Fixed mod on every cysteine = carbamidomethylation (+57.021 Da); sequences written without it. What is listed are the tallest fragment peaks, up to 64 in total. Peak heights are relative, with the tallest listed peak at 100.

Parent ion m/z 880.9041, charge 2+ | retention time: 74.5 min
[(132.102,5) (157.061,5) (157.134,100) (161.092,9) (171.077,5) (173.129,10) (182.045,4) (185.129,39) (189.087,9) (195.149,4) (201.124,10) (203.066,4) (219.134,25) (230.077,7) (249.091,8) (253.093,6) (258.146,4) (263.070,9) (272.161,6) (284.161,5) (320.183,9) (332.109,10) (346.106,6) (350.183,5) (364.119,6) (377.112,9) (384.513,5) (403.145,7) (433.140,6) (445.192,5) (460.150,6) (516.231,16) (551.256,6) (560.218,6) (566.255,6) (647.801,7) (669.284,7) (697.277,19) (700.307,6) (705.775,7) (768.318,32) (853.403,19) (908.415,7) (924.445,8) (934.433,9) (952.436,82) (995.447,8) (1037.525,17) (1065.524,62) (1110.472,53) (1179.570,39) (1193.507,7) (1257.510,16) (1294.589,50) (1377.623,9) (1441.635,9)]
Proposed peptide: AISDELDHALNDM[Oxidation]TSI (99%)
Formula: C72H117N19O30S | Precursor error: +0.1 ppm | Bonds covered: 10 of 15 | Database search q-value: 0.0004 | Organism: Mus musculus | Stretches of unproven order: A1-I2, D4-E5, L6-A9
Peaks accounted for: 132.102 (y1); 219.134 (y2); 320.183 (y3); 185.129 (b2); 272.161 (b3); 516.231 (b5); 952.436 (b9); 1065.524 (b10); 1179.570 (b11); 1294.589 (b12); 647.801 (b12(2+)); 1441.635 (b13); 201.124 (y2-H2O); 934.433 (b9-H2O); 1377.623 (b13-CH4SO); 157.134 (a2); 924.445 (a9); 1037.525 (a10); 161.092 (internal-TS-CO); 171.077 (internal-TS-H2O); 189.087 (internal-TS); 203.066 (internal-SD); 230.077 (internal-ND); 249.091 (internal-M[Oxidation]T); 253.093 (internal-DH); 263.070 (internal-DM[Oxidation]); 332.109 (internal-SDE); 346.106 (internal-DM[Oxidation]T-H2O); 364.119 (internal-DM[Oxidation]T); 377.112 (internal-NDM[Oxidation]); 445.192 (internal-ISDE)

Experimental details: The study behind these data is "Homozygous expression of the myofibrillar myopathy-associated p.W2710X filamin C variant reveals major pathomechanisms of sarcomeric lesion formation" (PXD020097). Taxonomy: Mus musculus. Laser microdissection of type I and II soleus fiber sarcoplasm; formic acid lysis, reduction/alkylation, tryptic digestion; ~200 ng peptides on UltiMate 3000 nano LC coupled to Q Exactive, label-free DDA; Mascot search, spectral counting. Experimental condition: material: soleus muscle fiber sarcoplasm, laser-microdissected; extract: tryptic digest. The protease used was trypsin. The instrument was Q Exactive.